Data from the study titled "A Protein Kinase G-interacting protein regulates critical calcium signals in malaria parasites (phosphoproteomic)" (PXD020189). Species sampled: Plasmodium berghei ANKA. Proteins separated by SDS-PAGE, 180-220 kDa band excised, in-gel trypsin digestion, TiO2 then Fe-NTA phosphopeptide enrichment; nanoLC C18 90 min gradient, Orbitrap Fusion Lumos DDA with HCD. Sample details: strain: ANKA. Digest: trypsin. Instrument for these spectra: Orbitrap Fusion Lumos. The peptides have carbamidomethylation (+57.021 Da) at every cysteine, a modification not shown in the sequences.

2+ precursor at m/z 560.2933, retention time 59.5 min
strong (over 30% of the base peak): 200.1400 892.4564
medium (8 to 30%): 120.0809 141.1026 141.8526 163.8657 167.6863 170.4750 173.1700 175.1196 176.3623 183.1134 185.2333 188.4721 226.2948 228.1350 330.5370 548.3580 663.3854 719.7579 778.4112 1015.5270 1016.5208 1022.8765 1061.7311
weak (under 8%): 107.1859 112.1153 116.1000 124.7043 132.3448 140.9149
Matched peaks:
175.1196 → y(1)
548.3580 → y(4)
663.3854 → y(5)
778.4112 → y(6)
892.4564 → y(7)
228.1350 → b(2)
200.1400 → a(2)
120.0809 → immonium F
First choice: NINDDILFR, probability 99%
Modifications: none; Elemental formula: C49H78N14O16; Calculated mass: 1118.5720 Da; Error: +0.0 ppm; Bonds covered: 5 of 8; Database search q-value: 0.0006; Source protein: carbamoyl-phosphate synthase (ammonia) (PBANKA_1406700, A0A509ARA6); Protein positions: 56-64; Species: Plasmodium berghei; Neutral mass: 1118.572 Da